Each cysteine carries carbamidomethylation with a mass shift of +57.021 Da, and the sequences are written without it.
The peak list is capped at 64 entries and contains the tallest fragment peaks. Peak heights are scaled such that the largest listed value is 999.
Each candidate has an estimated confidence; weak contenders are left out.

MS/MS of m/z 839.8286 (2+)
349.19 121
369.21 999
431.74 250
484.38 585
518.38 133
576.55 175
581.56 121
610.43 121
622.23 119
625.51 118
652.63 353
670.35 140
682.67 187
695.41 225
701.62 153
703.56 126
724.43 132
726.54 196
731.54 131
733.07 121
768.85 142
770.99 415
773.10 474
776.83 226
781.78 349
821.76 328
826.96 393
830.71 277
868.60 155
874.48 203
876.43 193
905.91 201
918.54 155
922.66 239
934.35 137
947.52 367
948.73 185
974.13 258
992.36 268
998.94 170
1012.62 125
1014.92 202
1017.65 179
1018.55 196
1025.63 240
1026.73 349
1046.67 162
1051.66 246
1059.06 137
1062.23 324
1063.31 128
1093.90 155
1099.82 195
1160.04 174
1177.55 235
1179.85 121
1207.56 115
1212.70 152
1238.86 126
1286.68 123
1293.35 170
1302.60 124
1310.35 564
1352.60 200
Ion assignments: 369.21 is y3, 484.38 is y4, 670.35 is y6, 874.48 is y8, 1286.68 is y12, 1310.35 is b12, 992.36 is b9-NH3, 1177.55 is b11-H2O, 1293.35 is b12-NH3, 830.71 is precursor-H2O 2+
Sequence: QPS[+79.9663]ASSS[+79.9663]GFSVDPPR
How sure: doubtful
Lower-ranked matches: QPS[+79.9663]ASS[+79.9663]SGFSVDPPR (doubtful); QPSAS[+79.9663]SS[+79.9663]GFSVDPPR (doubtful); QPSAS[+79.9663]S[+79.9663]SGFSVDPPR (doubtful)
Localization is not certain.

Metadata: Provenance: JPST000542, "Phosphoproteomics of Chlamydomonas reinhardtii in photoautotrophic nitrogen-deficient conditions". Conditions of this sample: organism: Chlamydomonas reinhardtii; material: cells; genotype: wild type; medium: photoautotrophic, nitrogen-deficient, air with 5% CO2. The sample was digested using trypsin. Analysis was carried out on LTQ Orbitrap. Expect fragment mass errors of up to 0.5 m/z.